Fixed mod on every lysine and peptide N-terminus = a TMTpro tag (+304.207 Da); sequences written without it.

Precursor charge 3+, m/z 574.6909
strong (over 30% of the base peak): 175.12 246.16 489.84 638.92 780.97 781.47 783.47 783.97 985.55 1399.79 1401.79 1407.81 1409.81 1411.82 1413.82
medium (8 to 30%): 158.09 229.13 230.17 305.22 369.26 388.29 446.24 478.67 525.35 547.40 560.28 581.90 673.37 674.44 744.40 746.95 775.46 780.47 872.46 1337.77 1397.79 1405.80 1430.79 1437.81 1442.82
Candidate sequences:
#1 KLQALNAEAR | 99%
Formula: C63[13C]14H134N18[15N]4O21
Monoisotopic mass: 1721.0445 Da
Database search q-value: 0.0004
Species: Mus musculus
Residues whose order the peaks leave open: none
Fragment annotation: 246.16 y2; 175.12 y1; 638.92 b6(2+); 985.55 y9; 489.84 b3(2+); 744.40 y7; 525.35 b4(2+); 872.46 y8; 369.26 b1(2+); 158.09 y1-NH3; 560.28 y5; 581.90 b5(2+); 674.44 b7(2+); 229.13 y2-NH3; 446.24 y4; 305.22 cleaved tag; 673.37 y6

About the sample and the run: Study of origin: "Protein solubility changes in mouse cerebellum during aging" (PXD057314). Organism(s): Mus musculus. The sample: run type: fraction series; material: cerebellum; fraction: 20. The protease used was trypsin. The mass spectrometer used was Orbitrap Exploris 480, with HCD as the fragmentation method.